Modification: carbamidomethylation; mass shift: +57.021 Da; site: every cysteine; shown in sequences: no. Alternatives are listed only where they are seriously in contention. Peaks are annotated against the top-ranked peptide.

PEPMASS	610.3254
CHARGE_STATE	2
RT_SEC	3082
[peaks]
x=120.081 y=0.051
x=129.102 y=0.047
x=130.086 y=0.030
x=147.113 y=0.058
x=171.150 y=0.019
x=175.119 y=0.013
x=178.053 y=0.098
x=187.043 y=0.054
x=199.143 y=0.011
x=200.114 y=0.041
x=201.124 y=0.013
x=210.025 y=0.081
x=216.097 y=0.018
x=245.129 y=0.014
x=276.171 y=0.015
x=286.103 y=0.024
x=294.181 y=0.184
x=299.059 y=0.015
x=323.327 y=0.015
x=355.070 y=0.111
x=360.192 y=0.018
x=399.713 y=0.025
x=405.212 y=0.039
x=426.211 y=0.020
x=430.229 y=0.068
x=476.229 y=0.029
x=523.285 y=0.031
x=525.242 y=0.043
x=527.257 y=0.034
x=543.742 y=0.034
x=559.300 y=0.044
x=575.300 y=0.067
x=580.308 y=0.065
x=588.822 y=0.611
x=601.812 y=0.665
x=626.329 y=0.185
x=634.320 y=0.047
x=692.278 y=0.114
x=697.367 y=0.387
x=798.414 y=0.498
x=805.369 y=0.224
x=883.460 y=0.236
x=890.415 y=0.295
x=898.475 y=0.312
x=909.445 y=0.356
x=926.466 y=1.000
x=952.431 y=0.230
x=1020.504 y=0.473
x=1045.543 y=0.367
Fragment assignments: y1 (147.113), y2 (294.181), y4 (523.285), b1 (200.114), b3 (426.211), b4 (527.257), b5 (626.329), b6 (697.367), b7 (798.414), b7(2+) (399.713), b8 (926.466), y1-H2O (129.102), y1-NH3 (130.086), y2-H2O (276.171), y3-NH3 (405.212), b8-NH3 (909.445), a8 (898.475), precursor-NH3(2+) (601.812), internal TV (201.124), imm F (120.081)
Best hit: (carb)-RPETVATQFK 70%; none of these 30%
Precursor neutral mass: 1218.636 Da

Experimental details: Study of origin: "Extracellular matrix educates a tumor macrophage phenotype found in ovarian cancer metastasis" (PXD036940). Biological source: Homo sapiens. Sample details: clinical group: ovarian cancer metastasis; extract: ECM enrichment, urea solubilization, trypsin digest. Protein cleavage by trypsin. MS/MS acquired on Q Exactive.